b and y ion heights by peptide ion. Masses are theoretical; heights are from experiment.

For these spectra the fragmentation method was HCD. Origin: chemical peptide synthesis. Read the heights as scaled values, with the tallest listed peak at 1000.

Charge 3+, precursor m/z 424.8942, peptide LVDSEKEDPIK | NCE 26
147.113[319] [y1], 213.160[108] [b2], 260.197[52] [y2], 357.250[368] [y3], 415.219[70] [b4], 429.732[36] [y7++]
473.248[146] [y8++], 530.761[1000] [y9++], 580.296[690] [y10++], 601.319[40] [y5], 729.414[43] [y6], 945.489[38] [y8]

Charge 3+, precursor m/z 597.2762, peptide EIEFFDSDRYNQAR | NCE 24
175.119[7] [y1], 243.134[108] [b2], 244.632[2] [y4++], 246.156[7] [y2], 372.177[37] [b3], 374.215[8] [y3]
404.215[41] [y6++], 461.728[35] [y7++], 488.258[9] [y4], 505.244[205] [y8++], 519.245[7] [b4], 562.758[614] [y9++]
636.292[1000] [y10++], 651.321[7] [y5], 666.313[1] [b5], 709.826[675] [y11++], 774.347[647] [y12++], 830.889[13] [y13++]

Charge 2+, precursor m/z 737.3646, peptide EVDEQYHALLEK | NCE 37
147.113[1000] [y1], 229.118[270] [b2], 276.155[738] [y2], 344.145[180] [b3], 355.713[65] [y6++], 389.239[599] [y3]
437.245[38] [y7++], 473.188[99] [b4], 486.707[12] [b8++], 501.274[13] [y8++], 502.324[548] [y4], 543.249[9] [b9++]
565.796[41] [y9++], 573.361[759] [y5], 601.246[124] [b5], 623.309[101] [y10++], 672.843[24] [y11++], 710.420[703] [y6]
764.310[79] [b6], 873.483[406] [y7], 901.369[170] [b7], 972.406[252] [b8], 1001.541[130] [y8], 1085.490[203] [b9]
1130.584[101] [y9], 1198.574[51] [b10], 1245.611[265] [y10], 1327.616[18] [b11]

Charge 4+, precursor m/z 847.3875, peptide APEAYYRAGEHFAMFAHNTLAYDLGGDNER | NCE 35
169.097[344] [b2], 175.119[480] [y1], 298.140[400] [b3], 304.162[52] [y2], 369.177[91] [b4], 418.204[671] [y3]
532.240[40] [b5], 532.242[40] [b14+++], 533.231[85] [y4], 590.253[238] [y5], 623.286[214] [b11++], 647.274[882] [y6]
650.630[61] [b17+++], 665.639[90] [y18+++], 688.644[110] [b18+++], 696.820[389] [b12++], 722.327[42] [b19+++], 732.339[351] [b13++]
760.348[1000] [y20+++], 760.358[1000] [y7], 787.863[70] [y14++], 797.859[126] [b14++], 823.382[98] [y15++], 871.393[193] [b15++]
875.385[459] [y8], 876.397[223] [b23+++], 906.912[213] [b16++], 922.442[58] [b8], 962.436[41] [y17++], 979.463[44] [b9]
990.449[53] [b27+++], 997.955[43] [y18++], 1038.449[562] [y9], 1073.484[70] [y28+++], 1108.506[219] [b10], 1109.486[721] [y10]
1140.019[41] [y20++], 1222.570[210] [y11], 1323.618[163] [y12], 1437.661[115] [y13], 1645.756[54] [y15]

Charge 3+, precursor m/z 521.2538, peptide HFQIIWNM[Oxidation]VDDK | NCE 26
147.113[58] [y1], 262.140[112] [y2], 285.135[96] [b2], 320.184[30] [b5++], 369.160[37] [y6++], 377.167[96] [y3]
413.193[284] [b3], 462.200[105] [y7++], 470.245[11] [b7++], 476.235[118] [y4], 526.277[1000] [b4], 543.763[70] [b8++]
623.271[132] [y5], 639.361[516] [b5], 737.313[342] [y6], 825.441[50] [b6], 923.393[568] [y7], 939.484[33] [b7]
1036.477[13] [y8]

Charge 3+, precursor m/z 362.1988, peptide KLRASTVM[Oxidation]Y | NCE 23
182.081[360] [y1], 329.117[37] [y2], 329.206[55] [b6++], 378.740[1000] [b7++], 452.258[502] [b8++], 556.357[9] [b5]
657.404[27] [b6], 756.473[71] [b7]

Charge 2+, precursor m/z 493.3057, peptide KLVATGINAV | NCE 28
118.086[434] [y1], 189.123[456] [y2], 242.186[68] [b2], 285.684[8] [b6++], 303.166[132] [y3], 341.255[306] [b3]
342.226[56] [b7++], 399.248[189] [b8++], 412.292[173] [b4], 416.250[5] [y4], 434.766[318] [b9++], 473.272[15] [y5]
513.340[191] [b5], 570.361[502] [b6], 574.320[35] [y6], 645.357[38] [y7], 683.445[674] [b7], 744.425[11] [y8]
797.488[1000] [b8], 868.525[468] [b9]

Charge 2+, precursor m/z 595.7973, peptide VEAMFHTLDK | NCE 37
147.113[210] [y1], 229.118[1000] [b2], 262.140[291] [y2], 300.155[433] [b3], 307.169[11] [y5++], 375.224[142] [y3]
380.703[59] [y6++], 431.196[14] [b4], 446.223[50] [y7++], 476.271[401] [y4], 481.742[66] [y8++], 546.263[18] [y9++]
613.330[371] [y5], 715.323[19] [b6], 760.399[293] [y6], 816.371[115] [b7], 891.439[133] [y7], 962.476[269] [y8]
1044.482[7] [b9], 1091.519[98] [y9]

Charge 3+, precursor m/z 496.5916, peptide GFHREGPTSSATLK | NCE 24
147.113[192] [y1], 205.097[113] [b2], 249.632[28] [b4++], 260.197[31] [y2], 303.676[20] [y6++], 314.154[49] [b5++]
342.156[111] [b3], 342.664[142] [b6++], 391.191[105] [b7++], 402.727[117] [y8++], 441.714[200] [b8++], 498.257[32] [b4]
519.314[50] [y5], 528.747[40] [b10++], 564.265[130] [b11++], 573.809[350] [y11++], 606.346[98] [y6], 614.789[256] [b12++]
627.300[60] [b5], 642.339[1000] [y12++], 671.331[142] [b13++], 684.321[75] [b6], 707.393[61] [y7], 804.446[43] [y8]